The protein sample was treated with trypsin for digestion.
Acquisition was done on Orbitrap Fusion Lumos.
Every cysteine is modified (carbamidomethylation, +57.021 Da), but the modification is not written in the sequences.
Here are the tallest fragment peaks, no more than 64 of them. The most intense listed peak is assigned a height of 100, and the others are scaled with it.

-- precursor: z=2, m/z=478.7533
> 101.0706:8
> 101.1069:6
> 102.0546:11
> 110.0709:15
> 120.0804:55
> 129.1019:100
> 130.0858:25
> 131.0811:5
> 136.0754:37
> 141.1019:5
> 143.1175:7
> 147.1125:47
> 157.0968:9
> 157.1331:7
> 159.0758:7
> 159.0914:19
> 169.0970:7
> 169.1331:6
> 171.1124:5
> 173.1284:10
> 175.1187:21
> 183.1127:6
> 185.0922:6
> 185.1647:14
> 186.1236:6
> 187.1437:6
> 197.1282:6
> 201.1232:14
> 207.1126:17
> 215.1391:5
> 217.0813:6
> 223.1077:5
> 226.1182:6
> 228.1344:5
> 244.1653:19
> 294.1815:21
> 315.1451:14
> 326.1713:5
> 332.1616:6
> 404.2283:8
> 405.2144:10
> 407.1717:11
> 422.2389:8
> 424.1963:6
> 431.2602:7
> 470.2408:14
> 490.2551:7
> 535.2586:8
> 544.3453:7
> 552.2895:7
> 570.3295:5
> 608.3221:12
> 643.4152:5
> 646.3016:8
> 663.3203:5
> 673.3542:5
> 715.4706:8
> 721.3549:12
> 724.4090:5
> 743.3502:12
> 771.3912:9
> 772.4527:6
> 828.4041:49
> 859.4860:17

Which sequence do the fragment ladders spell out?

Charge 2+ and m/z 478.7533 put the neutral mass of the precursor at 955.492 Da.

Start at 19.018 (water plus a proton) and follow the y series from the C-terminus:
y1 147.1125: +128.0947 = K
y2 294.1815: +147.0690 = F
y3 422.2389: +128.0574 = Q
y4 608.3221: +186.0832 = W
y5 771.3912: +163.0691 = Y
y6 828.4041: +57.0129 = G
Mass difference, last y ion to MH+: 128.10 = K

b ladder (N-terminus first), start = proton (1.007):
b2 186.1236: +185.1163 = a gap that could be G + K
b4 535.2586: +349.1350 = a gap that could be W + Y
b5 663.3203: +128.0617 = Q
The last b ion falls 275.17 short of MH+ minus water, which corresponds to a gap that could be F + K

The peptide comes out as KGYWQFK, calculated mass 955.492 Da.

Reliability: secure, 99%
Peak identities:
| m/z | ion |
|---|---|
| 147.1125 | y1 |
| 294.1815 | y2 |
| 422.2389 | y3 |
| 608.3221 | y4 |
| 771.3912 | y5 |
| 828.4041 | y6 |
| 186.1236 | b2 |
| 535.2586 | b4 |
| 663.3203 | b5 |
| 332.1616 | b5++ |
| 129.1019 | y1-H2O |
| 130.0858 | y1-NH3 |
| 404.2283 | y3-H2O |
| 405.2144 | y3-NH3 |
| 169.0970 | b2-NH3 |
| 646.3016 | b5-NH3 |
| 101.1069 | a1 |
| 470.2408 | parent-NH3++ |
| 315.1451 | internal WQ |
| 407.1717 | internal GYW |
| 101.0706 | immonium Q |
| 120.0804 | immonium F |
| 136.0754 | immonium Y |
| 159.0914 | immonium W |